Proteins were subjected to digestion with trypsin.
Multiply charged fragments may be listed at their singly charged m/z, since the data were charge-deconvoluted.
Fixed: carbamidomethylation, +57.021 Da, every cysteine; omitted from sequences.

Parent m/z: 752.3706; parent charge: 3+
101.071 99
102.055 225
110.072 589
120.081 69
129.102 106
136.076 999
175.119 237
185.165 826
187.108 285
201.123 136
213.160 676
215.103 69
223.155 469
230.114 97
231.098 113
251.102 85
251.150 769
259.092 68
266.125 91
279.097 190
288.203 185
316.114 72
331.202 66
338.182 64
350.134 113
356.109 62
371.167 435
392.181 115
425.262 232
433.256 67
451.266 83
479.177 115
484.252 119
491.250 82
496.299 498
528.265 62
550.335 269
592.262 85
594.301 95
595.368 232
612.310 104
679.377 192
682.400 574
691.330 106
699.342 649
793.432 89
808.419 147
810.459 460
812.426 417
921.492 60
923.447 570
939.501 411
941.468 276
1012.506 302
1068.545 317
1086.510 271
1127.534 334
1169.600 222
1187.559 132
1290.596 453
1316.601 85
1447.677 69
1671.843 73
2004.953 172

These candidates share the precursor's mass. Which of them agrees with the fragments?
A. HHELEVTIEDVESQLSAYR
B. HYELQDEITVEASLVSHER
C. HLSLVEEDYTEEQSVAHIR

Final answer: C, HLSLVEEDYTEEQSVAHIR.

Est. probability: 99%
Fragment matches: 101.071 is Q immonium, 102.055 is E immonium, 110.072 is H immonium, 136.076 is Y immonium, 175.119 is y_1, 185.165 is int LV-28, 187.108 is int SV, 201.123 is int LS, 213.160 is int LV, 223.155 is a_2, 231.098 is int TE, 251.102 is int DY-28, 251.150 is b_2, 259.092 is int EE, 279.097 is int DY, 288.203 is y_2, 338.182 is b_3, 425.262 is y_3, 433.256 is b_4-18, 451.266 is b_4, 496.299 is y_4, 550.335 is b_5, 595.368 is y_5, 679.377 is b_6, 682.400 is y_6, 793.432 is y_7-17, 808.419 is b_7, 810.459 is y_7, 921.492 is y_8-18, 923.447 is b_8, 939.501 is y_8, 1068.545 is y_9, 1086.510 is b_9, 1169.600 is y_10, 1187.559 is b_10, 1316.601 is b_11, 1447.677 is y_12, 2004.953 is y_17